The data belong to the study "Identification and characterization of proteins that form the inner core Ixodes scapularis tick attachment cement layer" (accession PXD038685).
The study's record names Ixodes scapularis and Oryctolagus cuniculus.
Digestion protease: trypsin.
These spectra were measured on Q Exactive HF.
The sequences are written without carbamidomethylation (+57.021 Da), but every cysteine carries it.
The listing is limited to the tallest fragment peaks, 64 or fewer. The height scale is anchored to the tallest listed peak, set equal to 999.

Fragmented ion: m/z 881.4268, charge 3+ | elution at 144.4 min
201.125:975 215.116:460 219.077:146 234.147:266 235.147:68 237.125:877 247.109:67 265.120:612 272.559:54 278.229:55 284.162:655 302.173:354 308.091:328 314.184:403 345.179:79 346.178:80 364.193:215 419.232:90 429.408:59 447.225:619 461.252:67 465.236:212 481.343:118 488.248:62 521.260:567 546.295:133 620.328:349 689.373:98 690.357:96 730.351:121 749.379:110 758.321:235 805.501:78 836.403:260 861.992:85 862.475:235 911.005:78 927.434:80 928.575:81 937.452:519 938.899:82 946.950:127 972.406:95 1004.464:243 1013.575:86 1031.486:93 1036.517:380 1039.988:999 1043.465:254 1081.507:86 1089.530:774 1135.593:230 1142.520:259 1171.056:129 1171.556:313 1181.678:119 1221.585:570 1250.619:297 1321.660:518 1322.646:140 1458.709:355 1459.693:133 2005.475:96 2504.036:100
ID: TVTYVADETGFHADVVTSEVGTESK
ID confidence: 0.99
Could also be: none close
Modified residues: none; Chemical formula: C114H176N28O44; Calculated mass: 2641.2395 Da; Precursor error: +7.2 ppm; Backbone bonds with an ion: 17 of 24; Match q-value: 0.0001; From protein: Cuticular protein, putative (IscW_ISCW017291, B7PA49); Residues: 60-84; Neutral mass: 2641.259 Da; Order not shown by the fragments: T1-V2, E8-F11, G21-E23, S24-K25
Assignments: {"201.125": "b2", "234.147": "y2", "237.125": "int. TY-CO", "247.109": "int. TY-H2O", "265.120": "int. TY", "284.162": "b3-H2O", "302.173": "b3", "345.179": "y3-H2O", "447.225": "b4-H2O", "465.236": "b4", "521.260": "y5", "546.295": "b5-H2O", "620.328": "y6", "749.379": "y7", "836.403": "y8", "937.452": "y9", "946.950": "y18^2", "1004.464": "y19^2", "1031.486": "y20-NH3^2", "1036.517": "y10", "1039.988": "y20^2", "1089.530": "y21^2", "1135.593": "y11", "1171.056": "y22^2", "1171.556": "y22^2 M+1", "1221.585": "y23^2", "1250.619": "y12", "1321.660": "y13", "1458.709": "y14"}